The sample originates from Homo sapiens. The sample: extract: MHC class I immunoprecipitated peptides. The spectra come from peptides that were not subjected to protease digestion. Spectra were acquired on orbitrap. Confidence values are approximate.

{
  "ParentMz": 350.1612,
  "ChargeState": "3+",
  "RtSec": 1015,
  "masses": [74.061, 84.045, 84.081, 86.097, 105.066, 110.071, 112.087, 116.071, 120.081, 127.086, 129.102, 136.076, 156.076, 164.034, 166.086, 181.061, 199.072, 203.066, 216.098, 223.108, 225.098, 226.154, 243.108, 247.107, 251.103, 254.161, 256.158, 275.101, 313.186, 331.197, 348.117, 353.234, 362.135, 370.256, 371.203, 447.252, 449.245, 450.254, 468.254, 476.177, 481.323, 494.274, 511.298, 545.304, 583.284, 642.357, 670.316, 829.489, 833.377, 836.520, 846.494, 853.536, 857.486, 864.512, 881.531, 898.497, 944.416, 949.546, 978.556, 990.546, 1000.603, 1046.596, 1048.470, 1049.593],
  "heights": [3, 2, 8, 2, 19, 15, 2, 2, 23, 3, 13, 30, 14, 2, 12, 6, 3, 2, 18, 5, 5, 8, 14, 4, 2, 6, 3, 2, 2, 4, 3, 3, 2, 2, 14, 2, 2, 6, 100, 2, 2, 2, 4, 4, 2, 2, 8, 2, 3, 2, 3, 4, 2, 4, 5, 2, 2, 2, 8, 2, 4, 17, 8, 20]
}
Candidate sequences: {"SQYSDPKSH": 0.99}
Modifications: none
Formula: C44H65N13O17
Calculated monoisotopic mass: 1047.4621 Da
Error: -0.3 ppm
Backbone bonds with an ion: 7 of 8
Precursor neutral mass: 1047.462 Da
Residues whose order the peaks leave open: S1-Q2
Ion assignments: 84.05 is immonium Q-17, 84.08 is immonium K-17, 110.07 is immonium H, 136.08 is immonium Y, 156.08 is y1, 199.07 is b2-17, 203.07 is internal SD, 216.10 is b2, 223.11 is internal YS-28, 225.10 is y2-18, 226.15 is internal PK, 243.11 is y2, 251.10 is internal YS, 313.19 is internal PKS, 362.14 is b3-17, 371.20 is y3, 468.25 is y4, 583.28 is y5, 670.32 is y6, 833.38 is y7, 944.42 is y8-17, 1048.47 is precursor